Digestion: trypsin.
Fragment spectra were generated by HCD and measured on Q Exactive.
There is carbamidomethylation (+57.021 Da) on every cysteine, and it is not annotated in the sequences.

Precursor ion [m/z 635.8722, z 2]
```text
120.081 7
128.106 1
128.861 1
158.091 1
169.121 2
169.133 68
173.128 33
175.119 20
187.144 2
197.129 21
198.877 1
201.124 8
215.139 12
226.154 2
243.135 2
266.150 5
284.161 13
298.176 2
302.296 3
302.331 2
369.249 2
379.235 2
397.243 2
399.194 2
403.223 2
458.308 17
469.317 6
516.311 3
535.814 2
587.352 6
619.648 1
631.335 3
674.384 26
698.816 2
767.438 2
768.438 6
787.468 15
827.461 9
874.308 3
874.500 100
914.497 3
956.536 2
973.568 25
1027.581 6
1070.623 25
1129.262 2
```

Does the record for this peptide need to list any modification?
Negative.

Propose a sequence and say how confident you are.
SLPVSLSEGLLR (0.99)

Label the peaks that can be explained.
y1	175.119
y4	458.308
y5	587.352
y6	674.384
y7	787.468
y8	874.500
y9	973.568
y10	1070.623
y10++	535.814
b2	201.124
b3	298.176
b4	397.243
y1-NH3	158.091
y9-NH3	956.536
b4-H2O	379.235
a2	173.128
a4	369.249
int. PV-CO	169.133
int. PV	197.129
int. PVS-H2O	266.150
int. PVS	284.161

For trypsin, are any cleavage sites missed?
No.

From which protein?
Mucin-2 (Fcgbpl1, E9PVG8), residues 142 to 153.

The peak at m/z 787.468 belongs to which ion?
That's y7 at m/z 787.468, in other words the last 7 residues (LSEGLLR), charge 1+.

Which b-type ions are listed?
b2, b3 and b4.